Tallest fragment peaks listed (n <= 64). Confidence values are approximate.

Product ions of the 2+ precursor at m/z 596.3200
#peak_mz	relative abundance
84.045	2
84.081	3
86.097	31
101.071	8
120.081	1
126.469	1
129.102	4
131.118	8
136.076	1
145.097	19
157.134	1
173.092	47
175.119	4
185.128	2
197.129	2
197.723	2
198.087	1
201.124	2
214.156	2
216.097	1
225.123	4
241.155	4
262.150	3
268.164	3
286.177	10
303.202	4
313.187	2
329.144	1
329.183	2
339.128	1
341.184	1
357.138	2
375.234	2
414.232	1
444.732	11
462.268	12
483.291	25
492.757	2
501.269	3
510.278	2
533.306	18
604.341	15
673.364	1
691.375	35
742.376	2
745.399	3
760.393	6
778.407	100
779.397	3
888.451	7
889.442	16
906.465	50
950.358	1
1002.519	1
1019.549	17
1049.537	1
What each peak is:
175.12  y1 +R
262.15  y2 +S
375.23  y3 +L
462.27  y4 +S
533.31  y5 +A
604.34  y6 +A
691.38  y7 +S
778.41  y8 +S
906.47  y9 +Q
1019.55  y10 +L
510.28  y10++
173.09  b2 +TA
286.18  b3 +L
414.23  b4 +Q
501.27  b5 +S
673.36  y7-H2O
760.39  y8-H2O
888.45  y9-H2O
889.44  y9-NH3
444.73  y9-H2O++
1002.52  y10-NH3
268.16  b3-H2O
145.10  a2
157.13  int. AL-CO
185.13  int. AL
198.09  int. QS-H2O
201.12  int. SL
216.10  int. QS
313.19  int. ALQ
329.18  int. LQS
84.05  imm(Q-NH3)
86.10  imm(L/I)
101.07  imm(Q)
Top candidate: TALQSSAASLSR, 99%
Modified residues: none | Elemental formula: C48H86N16O19 | Monoisotopic mass: 1190.6255 Da | Share of listed intensity explained: 85% | Backbone bonds with an ion: 10 of 11 | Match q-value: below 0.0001 | Source protein: Conserved oligomeric Golgi complex subunit 5 (SMACR_07579, A0A8S9A316) | Organism: Sordaria macrospora | Order not fixed by the main ion series: T1-A2

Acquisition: Taxon: Sordaria macrospora. Cleavage enzyme: trypsin.